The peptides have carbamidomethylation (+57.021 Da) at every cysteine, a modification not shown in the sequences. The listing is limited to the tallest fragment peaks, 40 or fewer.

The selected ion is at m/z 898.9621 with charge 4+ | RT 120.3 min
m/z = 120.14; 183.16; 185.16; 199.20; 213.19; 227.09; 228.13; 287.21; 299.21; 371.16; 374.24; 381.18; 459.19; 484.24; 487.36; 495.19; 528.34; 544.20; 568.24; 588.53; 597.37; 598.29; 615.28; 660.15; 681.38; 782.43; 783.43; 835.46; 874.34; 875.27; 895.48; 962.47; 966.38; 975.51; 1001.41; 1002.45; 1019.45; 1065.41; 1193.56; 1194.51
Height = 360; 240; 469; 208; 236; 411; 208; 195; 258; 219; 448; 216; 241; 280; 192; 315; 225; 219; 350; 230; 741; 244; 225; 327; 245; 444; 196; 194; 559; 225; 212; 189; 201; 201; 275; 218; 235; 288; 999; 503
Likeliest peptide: ASQNTIEAFGPLLPEFLGGSADLAPSNLTLW[+3.9949]SGSK (0.35)
Fragment assignments: 568.24 = y5, 681.38 = y6, 782.43 = y7, 895.48 = y8, 1193.56 = y11, 287.21 = b3, 615.28 = b6, 962.47 = b9, 1019.45 = b10, 484.24 = b5-H2O, 1001.41 = b10-H2O, 597.37 = y11++ or b6-H2O, 120.14 = immonium F, 783.43 = y7 13C, 1194.51 = y11 13C

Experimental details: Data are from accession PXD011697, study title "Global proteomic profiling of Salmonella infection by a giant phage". Species of origin: Salmonella phage SPN3US. Digestion was done with trypsin. The instrument used was Orbitrap Fusion Lumos. Fragment masses are of low resolution, good to about 0.5 m/z.